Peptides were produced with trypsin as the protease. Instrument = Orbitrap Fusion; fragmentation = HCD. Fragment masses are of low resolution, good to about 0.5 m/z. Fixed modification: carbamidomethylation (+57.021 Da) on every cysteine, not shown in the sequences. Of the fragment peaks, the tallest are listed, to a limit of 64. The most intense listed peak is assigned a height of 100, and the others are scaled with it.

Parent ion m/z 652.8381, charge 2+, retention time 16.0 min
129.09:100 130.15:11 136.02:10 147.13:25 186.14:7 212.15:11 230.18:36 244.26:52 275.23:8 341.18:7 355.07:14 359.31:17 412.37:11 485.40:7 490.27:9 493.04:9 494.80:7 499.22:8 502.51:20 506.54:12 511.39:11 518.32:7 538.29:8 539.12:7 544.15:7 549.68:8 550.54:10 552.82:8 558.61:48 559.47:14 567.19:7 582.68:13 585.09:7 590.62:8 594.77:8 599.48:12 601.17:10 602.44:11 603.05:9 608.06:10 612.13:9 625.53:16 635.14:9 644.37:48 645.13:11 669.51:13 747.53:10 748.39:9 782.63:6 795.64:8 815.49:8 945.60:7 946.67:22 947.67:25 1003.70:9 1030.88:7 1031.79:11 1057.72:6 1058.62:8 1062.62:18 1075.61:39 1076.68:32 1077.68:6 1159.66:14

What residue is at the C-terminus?
Lysine [K].

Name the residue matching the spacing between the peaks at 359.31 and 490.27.
The step is 130.96; methionine (M) has residue mass 131.04 and matches it.

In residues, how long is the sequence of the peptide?
The peptide has 10 residues.

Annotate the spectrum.
| m/z | ion |
|---|---|
| 147.13 | y1 |
| 275.23 | y2 |
| 558.61 | y4 |
| 815.49 | y6 |
| 946.67 | y7 |
| 1075.61 | y8 |
| 538.29 | y8(2+) |
| 230.18 | b2 |
| 359.31 | b3 |
| 490.27 | b4 |
| 747.53 | b6 |
| 129.09 | y1-H2O |
| 669.51 | y5-NH3 |
| 1057.72 | y8-H2O |
| 1058.62 | y8-NH3 |
| 212.15 | b2-H2O |
| 341.18 | b3-H2O |
| 602.44 | b5-NH3 or y9(2+) |
| 559.47 | y4+i |
| 1076.68 | y8+i |

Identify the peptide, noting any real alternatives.
* TKEMEQPWKK, very strong

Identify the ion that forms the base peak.
That peak, m/z 129.09, is y1-H2O: the last residue (K), charge 1+ after loss of water.

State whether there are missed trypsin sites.
No cut occurred after K2 and K9, so the count is 2.